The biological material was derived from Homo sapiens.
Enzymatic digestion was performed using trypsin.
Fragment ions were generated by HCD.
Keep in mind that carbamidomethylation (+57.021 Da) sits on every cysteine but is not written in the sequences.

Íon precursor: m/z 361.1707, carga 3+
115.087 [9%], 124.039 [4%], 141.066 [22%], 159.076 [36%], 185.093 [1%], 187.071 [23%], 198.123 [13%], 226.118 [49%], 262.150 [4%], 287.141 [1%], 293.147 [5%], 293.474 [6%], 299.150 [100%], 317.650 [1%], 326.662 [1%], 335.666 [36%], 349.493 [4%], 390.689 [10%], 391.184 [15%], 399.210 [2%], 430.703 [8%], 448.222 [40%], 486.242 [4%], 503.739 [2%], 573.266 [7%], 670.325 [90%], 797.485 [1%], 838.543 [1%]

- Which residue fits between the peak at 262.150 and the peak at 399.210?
  The residue mass of histidine (H) is 137.059, which matches the gap of 137.060.

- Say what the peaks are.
  y2 262.150
y3 399.210
y4 486.242
y5^2 287.141
y6 670.325
y6^2 335.666
y8^2 448.222
y8^3 299.150
b2 187.071
y6-H2O^2 326.662
y7-H2O^2 390.689
y7-NH3^2 391.184
y9-H2O^2 503.739
a2 159.076
int PS 185.093
int PQ-CO 198.123
int PQ 226.118

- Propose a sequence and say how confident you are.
  GEPQPSSHSR [very strong]